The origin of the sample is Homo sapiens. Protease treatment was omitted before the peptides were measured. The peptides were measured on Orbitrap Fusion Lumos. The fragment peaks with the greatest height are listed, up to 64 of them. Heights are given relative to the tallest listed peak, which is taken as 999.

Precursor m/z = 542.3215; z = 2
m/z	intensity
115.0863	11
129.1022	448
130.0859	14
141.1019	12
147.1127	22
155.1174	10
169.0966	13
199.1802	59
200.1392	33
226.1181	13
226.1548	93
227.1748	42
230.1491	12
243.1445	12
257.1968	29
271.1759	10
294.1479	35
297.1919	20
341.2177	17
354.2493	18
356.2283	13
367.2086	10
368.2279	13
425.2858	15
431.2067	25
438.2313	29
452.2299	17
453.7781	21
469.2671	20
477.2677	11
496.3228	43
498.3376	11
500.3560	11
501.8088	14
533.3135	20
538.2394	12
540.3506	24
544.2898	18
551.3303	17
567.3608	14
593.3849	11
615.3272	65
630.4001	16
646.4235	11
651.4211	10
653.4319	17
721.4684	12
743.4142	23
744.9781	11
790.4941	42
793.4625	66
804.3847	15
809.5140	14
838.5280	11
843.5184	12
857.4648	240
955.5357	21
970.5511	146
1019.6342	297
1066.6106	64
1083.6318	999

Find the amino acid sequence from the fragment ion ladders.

With m/z 542.3215 and charge 2+, the precursor has a neutral mass of 1082.628 Da.

y ladder as read from the C-terminus, with water plus a proton (19.018) as the base:
y1 147.1127: +128.0949 = K
y2 294.1479: +147.0352 = M(+15.99)
y3 431.2067: +137.0588 = H
y4 544.2898: +113.0831 = L/I
y5 615.3272: +71.0374 = A
y7 857.4648: +242.1376 = a gap that could be E + L/I, or K + N
y8 970.5511: +113.0863 = L/I
Spacing between the final y ion and MH+: 113.08 = L/I

b ions, from the N-terminus, starting at a proton (1.007):
b2 227.1748: +226.1675 = perhaps L/I + L/I
b3 341.2177: +114.0429 = N
b5 540.3506: +199.1329 = a gap that could be A + K
b6 653.4319: +113.0813 = L/I
b7 790.4941: +137.0622 = H
Going from the last b ion to the whole peptide (MH+ minus water): 275.13 = a gap that could be F + Q, or K + M(+15.99)

b 341.2177 plus y 615.3272 differs from the neutral mass plus two protons by 128.10 = K

Matched peptide: ILNKAIHM(ox)K. Calculated mass: 1082.627 Da. The steps do not tell L from I, so the letters chosen there are not shown by the ladders.

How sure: 0.99
Annotated peaks: 129.1022: y1-H2O | 130.0859: y1-NH3 | 147.1127: y1 | 199.1802: a2 | 226.1548: b4-H2O++ | 227.1748: b2 | 230.1491: y2-CH4SO | 294.1479: y2 | 341.2177: b3 | 356.2283: internal LNK | 367.2086: y3-CH4SO | 431.2067: y3 | 469.2671: b8++ | 477.2677: y8-NH3++ | 533.3135: p-H2O++ | 540.3506: b5 | 544.2898: y4 | 551.3303: y5-CH4SO | 615.3272: y5 | 653.4319: b6 | 790.4941: b7 | 793.4625: y7-CH4SO | 857.4648: y7 | 970.5511: y8 | 1083.6318: p